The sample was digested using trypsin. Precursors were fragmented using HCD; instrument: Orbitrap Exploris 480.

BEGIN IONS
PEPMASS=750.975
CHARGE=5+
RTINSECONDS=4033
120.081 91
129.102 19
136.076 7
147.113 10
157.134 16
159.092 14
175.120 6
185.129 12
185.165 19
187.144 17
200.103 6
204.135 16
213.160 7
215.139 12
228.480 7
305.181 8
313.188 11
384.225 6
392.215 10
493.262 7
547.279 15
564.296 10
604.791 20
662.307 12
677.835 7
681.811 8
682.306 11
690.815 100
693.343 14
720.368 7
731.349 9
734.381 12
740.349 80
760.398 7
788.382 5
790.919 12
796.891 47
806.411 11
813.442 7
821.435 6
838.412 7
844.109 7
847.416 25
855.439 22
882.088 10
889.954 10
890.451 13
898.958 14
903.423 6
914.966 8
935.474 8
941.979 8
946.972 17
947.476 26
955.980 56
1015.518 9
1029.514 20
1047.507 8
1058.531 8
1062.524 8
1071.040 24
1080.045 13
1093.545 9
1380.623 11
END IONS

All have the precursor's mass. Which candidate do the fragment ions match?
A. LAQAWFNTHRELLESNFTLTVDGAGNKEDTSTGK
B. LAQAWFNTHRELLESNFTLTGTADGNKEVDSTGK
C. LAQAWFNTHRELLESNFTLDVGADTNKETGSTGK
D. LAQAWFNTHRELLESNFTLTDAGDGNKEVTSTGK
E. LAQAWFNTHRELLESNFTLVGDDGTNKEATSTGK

LAQAWFNTHRELLESNFTLVGDDGTNKEATSTGK, option E. Matched b and y ion counts: 20 for A, 19 for B, 20 for C, 20 for D and 30 for E.

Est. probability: 0.99
Fragment matches: 120.081 -> F immonium, 129.102 -> y1-18, 147.113 -> y1, 157.134 -> a2, 159.092 -> W immonium, 185.129 -> b2, 185.165 -> int. LV-28, 187.144 -> int. TL-28, 200.103 -> int. AQ, 204.135 -> y2, 213.160 -> int. LV, 215.139 -> int. TL, 305.181 -> y3, 313.188 -> b3, 384.225 -> b4, 392.215 -> y4, 493.262 -> y5, 547.279 -> y11^2, 564.296 -> y6, 604.791 -> y12^2, 662.307 -> y13^2, 677.835 -> b11^2, 681.811 -> y14-18^2, 682.306 -> y14-17^2, 690.815 -> y14^2, 693.343 -> y7, 720.368 -> b18^3, 731.349 -> y15-18^2, 734.381 -> b12^2, 740.349 -> y15^2, 788.382 -> y16-17^2, 790.919 -> b13^2, 796.891 -> y16^2, 821.435 -> y8, 838.412 -> y17-18^2, 847.416 -> y17^2, 855.439 -> b14^2, 889.954 -> b15-18^2, 890.451 -> b15-17^2, 898.958 -> b15^2, 935.474 -> y9, 946.972 -> b16-18^2, 947.476 -> b16-17^2, 955.980 -> b16^2, 1029.514 -> b17^2, 1071.040 -> b18-18^2, 1080.045 -> b18^2, 1093.545 -> y11, 1380.623 -> y14